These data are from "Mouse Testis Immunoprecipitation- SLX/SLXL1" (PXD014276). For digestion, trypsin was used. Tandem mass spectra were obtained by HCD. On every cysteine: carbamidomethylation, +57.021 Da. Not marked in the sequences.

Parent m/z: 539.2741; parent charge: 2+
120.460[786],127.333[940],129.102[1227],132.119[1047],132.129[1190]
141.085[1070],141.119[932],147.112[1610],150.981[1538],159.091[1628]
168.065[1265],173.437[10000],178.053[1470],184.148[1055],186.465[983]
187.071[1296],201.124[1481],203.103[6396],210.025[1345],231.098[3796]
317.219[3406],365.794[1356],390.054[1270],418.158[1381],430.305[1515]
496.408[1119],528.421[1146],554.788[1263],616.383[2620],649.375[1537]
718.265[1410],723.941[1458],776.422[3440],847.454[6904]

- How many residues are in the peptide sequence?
  9 residues in total.

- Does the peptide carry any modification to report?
  No modifications to list.

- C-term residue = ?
  K = lysine.

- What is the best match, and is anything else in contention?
  TEACWLGLK (very high, 99%)

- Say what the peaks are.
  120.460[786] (?),127.333[940] (?),129.102[1227] (y1-H2O),132.119[1047] (?),132.129[1190] (?)
141.085[1070] (?),141.119[932] (?),147.112[1610] (y1),150.981[1538] (?),159.091[1628] (imm W)
168.065[1265] (?),173.437[10000] (?),178.053[1470] (?),184.148[1055] (?),186.465[983] (?)
187.071[1296] (?),201.124[1481] (?),203.103[6396] (a2),210.025[1345] (?),231.098[3796] (b2)
317.219[3406] (y3),365.794[1356] (?),390.054[1270] (?),418.158[1381] (int. ACW),430.305[1515] (y4)
496.408[1119] (?),528.421[1146] (?),554.788[1263] (?),616.383[2620] (y5),649.375[1537] (?)
718.265[1410] (?),723.941[1458] (?),776.422[3440] (y6),847.454[6904] (y7)

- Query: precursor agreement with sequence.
  m/z (calc) = 539.2735; error = +1.1 ppm.